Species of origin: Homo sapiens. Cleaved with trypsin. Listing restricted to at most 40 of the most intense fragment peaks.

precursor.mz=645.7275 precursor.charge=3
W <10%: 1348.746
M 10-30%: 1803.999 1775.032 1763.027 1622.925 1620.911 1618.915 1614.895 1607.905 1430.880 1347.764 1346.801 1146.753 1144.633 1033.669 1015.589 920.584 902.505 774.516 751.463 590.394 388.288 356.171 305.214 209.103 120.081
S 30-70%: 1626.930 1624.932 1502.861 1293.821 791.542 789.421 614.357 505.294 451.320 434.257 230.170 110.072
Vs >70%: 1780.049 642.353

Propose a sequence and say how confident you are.
[+304.2071]-EAHFLLEALRK[+304.2071] - 99%

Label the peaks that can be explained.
[(110.072, "immonium H"), (120.081, "immonium F"), (209.103, "int(AH)"), (305.214, "tag ion"), (356.171, "int(AHF)"), (434.257, "b1"), (451.320, "y1"), (505.294, "b2"), (590.394, "y2-NH3"), (614.357, "a3"), (642.353, "b3"), (751.463, "y10++"), (774.516, "y4-NH3"), (789.421, "b4"), (791.542, "y4"), (902.505, "b5"), (920.584, "y5"), (1015.589, "b6"), (1033.669, "y6"), (1144.633, "b7"), (1146.753, "y7"), (1293.821, "y8"), (1430.880, "y9")]